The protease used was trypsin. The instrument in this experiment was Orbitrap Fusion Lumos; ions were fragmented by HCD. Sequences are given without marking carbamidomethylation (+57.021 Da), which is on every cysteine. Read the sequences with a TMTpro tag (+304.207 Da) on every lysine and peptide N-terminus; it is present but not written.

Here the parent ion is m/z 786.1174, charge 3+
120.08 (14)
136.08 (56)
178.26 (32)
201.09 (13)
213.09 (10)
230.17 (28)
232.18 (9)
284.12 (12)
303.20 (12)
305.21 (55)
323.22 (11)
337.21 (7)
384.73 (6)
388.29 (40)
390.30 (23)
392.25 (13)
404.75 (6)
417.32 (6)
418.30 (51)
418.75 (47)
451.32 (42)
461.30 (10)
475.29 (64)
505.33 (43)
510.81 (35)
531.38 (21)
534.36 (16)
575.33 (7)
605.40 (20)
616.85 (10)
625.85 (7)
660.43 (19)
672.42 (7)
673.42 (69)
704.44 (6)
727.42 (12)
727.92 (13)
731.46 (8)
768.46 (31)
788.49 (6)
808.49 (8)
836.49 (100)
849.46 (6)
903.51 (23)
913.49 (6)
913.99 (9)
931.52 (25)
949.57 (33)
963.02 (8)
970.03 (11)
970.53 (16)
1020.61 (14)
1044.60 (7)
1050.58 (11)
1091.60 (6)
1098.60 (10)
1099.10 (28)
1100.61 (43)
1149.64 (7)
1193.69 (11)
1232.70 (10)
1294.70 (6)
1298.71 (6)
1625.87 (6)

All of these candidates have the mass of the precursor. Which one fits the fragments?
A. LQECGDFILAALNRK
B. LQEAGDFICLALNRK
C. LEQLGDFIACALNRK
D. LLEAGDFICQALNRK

It's D: LLEAGDFICQALNRK. b and y ions matched in the spectrum: 3 for A, 3 for B, 4 for C and 13 for D.

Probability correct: 0.99
Annotated peaks: 451.32 -> y1 | 1193.69 -> y7 | 727.42 -> y9^2+ | 1625.87 -> y11 | 913.49 -> y13^2+ | 970.03 -> y14^2+ | 418.30 -> b1 | 531.38 -> b2 | 660.43 -> b3 | 731.46 -> b4 | 788.49 -> b5 | 903.51 -> b6 | 1050.58 -> b7 | 704.44 -> y3-NH3 | 390.30 -> a1 | 120.08 -> imm. F | 305.21 -> whole tag | 727.92 -> y9^2+ M+1 | 913.99 -> y13^2+ M+1 | 970.53 -> y14^2+ M+1